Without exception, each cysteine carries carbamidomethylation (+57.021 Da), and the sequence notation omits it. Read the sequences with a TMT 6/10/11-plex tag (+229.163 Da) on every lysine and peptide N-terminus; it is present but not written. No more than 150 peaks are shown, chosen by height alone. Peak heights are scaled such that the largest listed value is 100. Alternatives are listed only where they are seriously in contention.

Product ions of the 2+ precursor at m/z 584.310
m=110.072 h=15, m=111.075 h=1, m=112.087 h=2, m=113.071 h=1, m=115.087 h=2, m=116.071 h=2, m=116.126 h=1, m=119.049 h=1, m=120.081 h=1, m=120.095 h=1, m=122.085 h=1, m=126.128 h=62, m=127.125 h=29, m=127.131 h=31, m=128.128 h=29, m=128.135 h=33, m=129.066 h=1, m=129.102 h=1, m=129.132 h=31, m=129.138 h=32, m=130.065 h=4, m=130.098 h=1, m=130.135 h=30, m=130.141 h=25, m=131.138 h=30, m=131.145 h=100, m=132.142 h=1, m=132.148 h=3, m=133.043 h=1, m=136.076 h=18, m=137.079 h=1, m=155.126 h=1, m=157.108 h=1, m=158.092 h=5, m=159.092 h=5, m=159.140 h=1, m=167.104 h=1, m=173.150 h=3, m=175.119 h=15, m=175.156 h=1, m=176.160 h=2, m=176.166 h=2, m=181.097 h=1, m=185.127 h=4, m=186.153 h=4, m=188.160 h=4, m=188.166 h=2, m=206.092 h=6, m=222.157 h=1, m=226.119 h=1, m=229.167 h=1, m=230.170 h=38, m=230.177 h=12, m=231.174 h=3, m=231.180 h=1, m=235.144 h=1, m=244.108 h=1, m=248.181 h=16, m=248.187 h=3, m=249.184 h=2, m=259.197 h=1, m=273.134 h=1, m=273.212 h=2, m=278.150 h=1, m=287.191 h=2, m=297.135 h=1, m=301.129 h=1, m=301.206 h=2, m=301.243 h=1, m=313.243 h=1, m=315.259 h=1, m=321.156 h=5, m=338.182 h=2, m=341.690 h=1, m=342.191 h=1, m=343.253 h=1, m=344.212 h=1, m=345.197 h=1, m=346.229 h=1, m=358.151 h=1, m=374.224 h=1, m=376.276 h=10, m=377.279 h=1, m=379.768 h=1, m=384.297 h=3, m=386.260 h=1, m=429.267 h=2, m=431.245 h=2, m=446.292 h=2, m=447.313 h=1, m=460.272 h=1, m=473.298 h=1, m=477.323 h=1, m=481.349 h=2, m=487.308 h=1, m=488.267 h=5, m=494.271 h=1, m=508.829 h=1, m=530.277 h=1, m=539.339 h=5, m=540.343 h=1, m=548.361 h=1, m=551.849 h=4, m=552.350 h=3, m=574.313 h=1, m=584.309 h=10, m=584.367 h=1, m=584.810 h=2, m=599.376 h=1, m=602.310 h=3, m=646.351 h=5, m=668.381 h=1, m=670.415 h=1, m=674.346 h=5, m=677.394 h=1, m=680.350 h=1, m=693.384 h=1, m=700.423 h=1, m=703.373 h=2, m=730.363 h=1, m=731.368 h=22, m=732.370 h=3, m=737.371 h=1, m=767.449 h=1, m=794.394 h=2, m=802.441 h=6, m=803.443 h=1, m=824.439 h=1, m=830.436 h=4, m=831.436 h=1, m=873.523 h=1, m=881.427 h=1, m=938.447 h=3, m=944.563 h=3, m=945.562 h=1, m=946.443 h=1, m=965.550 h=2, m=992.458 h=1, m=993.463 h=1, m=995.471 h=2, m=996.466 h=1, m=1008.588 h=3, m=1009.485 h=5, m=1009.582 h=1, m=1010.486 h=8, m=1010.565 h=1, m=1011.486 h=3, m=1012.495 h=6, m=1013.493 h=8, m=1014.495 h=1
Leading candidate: GSGGWGVYR
Match probability: 0.99
Mods: only the fixed ones | Intensity explained: 73% | Protein: Rho guanine nucleotide exchange factor 17 (ARHGEF17, Q96PE2) | Location: 409-417 | Order not shown by the fragments: none
Fragment ions:
mz,ion
112.087,Imm-R-17
126.128,tag reporter
127.125,tag reporter
127.131,tag reporter
128.128,tag reporter
128.135,tag reporter
129.132,tag reporter
129.138,tag reporter
130.135,tag reporter
130.141,tag reporter
131.138,tag reporter
131.145,tag reporter
132.142,tag reporter iso1
132.148,tag reporter iso1
136.076,Imm-Y
137.079,Imm-Y iso1
157.108,y(1)-18
158.092,y(1)-17
159.092,Imm-W
175.119,y(1)
230.170,cleaved tag
231.174,cleaved tag iso1
259.197,a(1)
287.191,b(1)
301.129,internal GGW
321.156,y(2)-17
338.182,y(2)
346.229,a(2)
358.151,internal GGWG
374.224,b(2)
431.245,b(3)
460.272,a(4)
488.267,b(4)
494.271,y(4)
584.309,precursor^2
584.810,precursor^2 iso1
646.351,a(5)
674.346,b(5)
680.350,y(5)
703.373,a(6)
731.368,b(6)
732.370,b(6) iso1
737.371,y(6)
794.394,y(7)
802.441,a(7)
803.443,a(7) iso1
830.436,b(7)
831.436,b(7) iso1
881.427,y(8)

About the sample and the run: This one is from Homo sapiens. Human cells were infected with SARS-CoV-2 and their proteome and translatome were profiled at 2, 6, 10 and 24 hours after infection. Samples were multiplexed with TMT labelling, with a bridge channel of control sample, and the pooled multiplex was fractionated by high-pH reversed-phase chromatography. Sample details: run type: fraction series; material: cells; fraction: 5. The enzyme used for digestion was trypsin. Which instrument and fragmentation? Q Exactive HF and HCD.